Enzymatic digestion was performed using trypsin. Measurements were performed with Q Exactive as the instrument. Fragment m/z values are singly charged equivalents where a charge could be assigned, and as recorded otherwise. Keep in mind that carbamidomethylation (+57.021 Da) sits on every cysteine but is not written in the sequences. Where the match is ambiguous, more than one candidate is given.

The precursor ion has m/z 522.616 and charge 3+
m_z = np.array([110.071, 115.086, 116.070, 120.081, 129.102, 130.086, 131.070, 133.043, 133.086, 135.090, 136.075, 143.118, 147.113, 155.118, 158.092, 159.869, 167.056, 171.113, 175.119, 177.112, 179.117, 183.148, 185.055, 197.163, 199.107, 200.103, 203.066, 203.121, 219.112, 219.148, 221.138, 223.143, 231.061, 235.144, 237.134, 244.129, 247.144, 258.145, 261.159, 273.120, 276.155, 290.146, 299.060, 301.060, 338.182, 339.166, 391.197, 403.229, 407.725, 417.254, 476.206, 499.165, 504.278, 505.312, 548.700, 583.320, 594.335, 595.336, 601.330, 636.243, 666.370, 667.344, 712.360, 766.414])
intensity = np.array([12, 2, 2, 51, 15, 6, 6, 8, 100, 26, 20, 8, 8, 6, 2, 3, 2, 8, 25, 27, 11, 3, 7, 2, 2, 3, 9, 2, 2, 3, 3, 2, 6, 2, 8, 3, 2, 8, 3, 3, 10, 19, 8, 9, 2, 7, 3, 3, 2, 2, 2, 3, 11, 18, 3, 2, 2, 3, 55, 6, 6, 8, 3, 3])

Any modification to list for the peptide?
No modification to report.

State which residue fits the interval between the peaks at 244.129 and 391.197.
Measured gap 147.068 versus residue mass 147.068: a match to phenylalanine (F).

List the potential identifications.
DKFIYVAQPTLDR
Probability: 0.99

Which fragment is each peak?
- imm F, 120.081
- imm Y, 136.075
- y1-NH3+, 158.092
- y1+, 175.119
- b2+, 244.129
- y2-NH3+, 273.120
- y2+, 290.146
- b3+, 391.197
- y3+, 403.229
- b4+, 504.278
- y5-H2O+, 583.320
- y5+, 601.330
- b5+, 667.344
- y6-NH3+, 712.360
- b6+, 766.414